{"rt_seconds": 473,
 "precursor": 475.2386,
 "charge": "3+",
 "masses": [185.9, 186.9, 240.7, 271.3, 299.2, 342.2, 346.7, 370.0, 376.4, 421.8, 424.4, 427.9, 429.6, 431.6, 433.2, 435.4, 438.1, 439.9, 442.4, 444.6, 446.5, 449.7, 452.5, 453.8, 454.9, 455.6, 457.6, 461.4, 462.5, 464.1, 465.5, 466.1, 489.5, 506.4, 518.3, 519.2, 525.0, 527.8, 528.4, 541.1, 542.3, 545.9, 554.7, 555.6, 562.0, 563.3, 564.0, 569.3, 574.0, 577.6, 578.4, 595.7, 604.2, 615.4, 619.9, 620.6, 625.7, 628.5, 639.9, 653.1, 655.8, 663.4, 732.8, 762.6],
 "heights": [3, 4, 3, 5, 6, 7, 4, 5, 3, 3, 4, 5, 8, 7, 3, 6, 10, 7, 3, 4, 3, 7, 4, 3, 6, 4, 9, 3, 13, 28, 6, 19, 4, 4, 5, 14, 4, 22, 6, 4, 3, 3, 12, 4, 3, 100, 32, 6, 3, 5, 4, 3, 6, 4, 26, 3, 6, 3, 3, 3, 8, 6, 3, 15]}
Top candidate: GGAIAQGHPTGASGSR
P(correct): 0.95
Could also be: -
Modified residues: none
Theoretical neutral mass: 1422.6964 Da
Precursor error: -1.7 ppm
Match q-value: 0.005
Neutral mass: 1422.694 Da
Explained peaks:
y(10)^2 464.1
y(11)^2 527.8
y(12)^2 563.3
y(13)^2 619.9
b(4) 299.2
y(11)-NH3^2 or y(11)-H2O^2 519.2
y(12)-NH3^2 or y(12)-H2O^2 554.7

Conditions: The study examines how salt (NaCl) concentration in the growth medium affects squalene metabolism in the thraustochytrid Thraustochytrium sp. ATCC 26185. Cells grown at 0 and 5 g/L NaCl were harvested at the point of highest specific squalene productivity and compared by fractionated proteomics. The sample: organism: Thraustochytrium sp; strain: ATCC 26185; material: cells; treatment: NaCl 0 g/L. Digestion protease: trypsin. MS/MS fragmentation: CID. Fragment m/z values are accurate only to about 0.5.